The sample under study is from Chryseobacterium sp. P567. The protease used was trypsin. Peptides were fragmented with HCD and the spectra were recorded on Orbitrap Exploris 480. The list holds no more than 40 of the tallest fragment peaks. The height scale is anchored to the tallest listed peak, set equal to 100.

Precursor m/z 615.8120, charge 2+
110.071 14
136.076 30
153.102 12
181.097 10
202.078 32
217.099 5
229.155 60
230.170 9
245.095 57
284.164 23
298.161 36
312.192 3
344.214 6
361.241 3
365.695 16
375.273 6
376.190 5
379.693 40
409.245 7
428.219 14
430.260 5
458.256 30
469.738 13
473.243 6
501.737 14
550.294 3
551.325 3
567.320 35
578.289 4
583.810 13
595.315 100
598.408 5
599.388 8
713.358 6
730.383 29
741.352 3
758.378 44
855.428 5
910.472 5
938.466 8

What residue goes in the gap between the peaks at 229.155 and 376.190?
Measured gap 147.035 versus residue mass 147.035: a match to methionine (M) with oxidation.

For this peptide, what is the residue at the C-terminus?
Leucine or isoleucine, L/I.

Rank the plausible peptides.
(tmt)-NNHYPM(ox)PL
Posterior probability: 0.99
Alternative assignments: none close

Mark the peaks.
{"110.07": "imm H", "136.08": "imm Y", "217.10": "internal PM(ox)-CO", "229.16": "y2", "230.17": "tag ion", "245.10": "internal PM(ox)", "312.19": "y3-CH4SO", "344.21": "b1", "376.19": "y3", "379.69": "b4^2+", "409.25": "y4-CH4SO", "428.22": "b5^2+", "430.26": "a2", "458.26": "b2", "473.24": "y4", "501.74": "b6^2+", "567.32": "a3", "578.29": "b3-NH3", "583.81": "prec-CH4SO^2+", "595.32": "b3", "730.38": "a4", "741.35": "b4-NH3", "758.38": "b4", "855.43": "b5", "938.47": "b6-CH4SO"}

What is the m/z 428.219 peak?
Assignment for m/z 428.219: b5^2+, i.e. the first 5 residues (NNHYP), charge 2+.

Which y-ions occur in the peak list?
y2, y3 and y4.

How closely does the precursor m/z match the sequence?
Error in ppm: +2.3 (calculated m/z 615.8106).

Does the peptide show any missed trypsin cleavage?
Zero.